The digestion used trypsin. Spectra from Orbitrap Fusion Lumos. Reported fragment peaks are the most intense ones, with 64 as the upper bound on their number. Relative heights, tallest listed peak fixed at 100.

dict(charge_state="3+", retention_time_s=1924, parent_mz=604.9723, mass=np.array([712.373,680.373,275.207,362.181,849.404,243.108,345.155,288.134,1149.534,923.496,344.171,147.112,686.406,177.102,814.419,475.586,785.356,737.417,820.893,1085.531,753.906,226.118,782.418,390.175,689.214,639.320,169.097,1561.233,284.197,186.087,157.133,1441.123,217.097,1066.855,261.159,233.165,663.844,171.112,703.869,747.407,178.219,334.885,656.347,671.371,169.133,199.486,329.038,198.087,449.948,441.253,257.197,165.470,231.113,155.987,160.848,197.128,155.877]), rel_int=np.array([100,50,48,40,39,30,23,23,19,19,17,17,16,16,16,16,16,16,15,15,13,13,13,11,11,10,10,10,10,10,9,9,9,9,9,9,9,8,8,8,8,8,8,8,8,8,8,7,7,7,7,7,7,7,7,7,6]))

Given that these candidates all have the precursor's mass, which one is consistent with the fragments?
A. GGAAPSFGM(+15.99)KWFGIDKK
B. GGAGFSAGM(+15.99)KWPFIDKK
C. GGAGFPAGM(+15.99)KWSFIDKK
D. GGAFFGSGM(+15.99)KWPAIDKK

Answer: C

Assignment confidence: 0.99
Fragment matches: y12^2 (712.373), y12-CH4SO^2 (680.373), y2 (275.207), a5 (362.181), b4 (243.108), y7 (923.496), y1 (147.112), y14^2 (814.419), y6 (737.417), internal-PAG (226.118), y14-CH4SO^2 (782.418), b5 (390.175), b3 (186.087), y11^2 (663.844), y2-H2O (257.197)